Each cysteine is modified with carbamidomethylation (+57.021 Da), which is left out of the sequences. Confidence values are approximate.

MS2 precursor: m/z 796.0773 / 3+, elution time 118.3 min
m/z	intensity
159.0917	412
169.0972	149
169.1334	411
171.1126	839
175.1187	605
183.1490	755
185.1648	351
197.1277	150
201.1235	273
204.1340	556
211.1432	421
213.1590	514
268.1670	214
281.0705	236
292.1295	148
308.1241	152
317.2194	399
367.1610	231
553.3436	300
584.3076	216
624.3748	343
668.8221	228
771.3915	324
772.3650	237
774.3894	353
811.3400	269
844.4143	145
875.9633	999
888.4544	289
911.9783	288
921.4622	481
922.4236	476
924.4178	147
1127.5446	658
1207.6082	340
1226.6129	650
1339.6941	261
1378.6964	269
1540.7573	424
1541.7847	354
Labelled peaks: 204.1340 is y2+; 317.2194 is y3+; 553.3436 is y5+; 624.3748 is y6+; 1127.5446 is y10+; 1226.6129 is y11+; 1339.6941 is y12+; 1540.7573 is y15+; 875.9633 is y17++; 171.1126 is b2+; 292.1295 is internal-GYA; 308.1241 is internal-SGY
Shortlist: {"GLSSGYAPIGGSIVCDEVAHVIGK": 0.90}
PTMs: only the fixed ones
Formula: C104H168N28O34S
Intensity explained: 39%
Bond coverage: 10 of 23
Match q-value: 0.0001
Protein: Aminotransferase, class III (SPO3471, Q5LMU1)
Location: 291-314
Precursor neutral mass: 2385.210 Da

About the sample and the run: Organisms in this study: Alteromonas macleodii and Ruegeria pomeroyi DSS-3. Recorded for this sample: strain: DSS-3; material: cells; medium: acetate. The peptides come from proteins digested with trypsin. MS used: Orbitrap Fusion.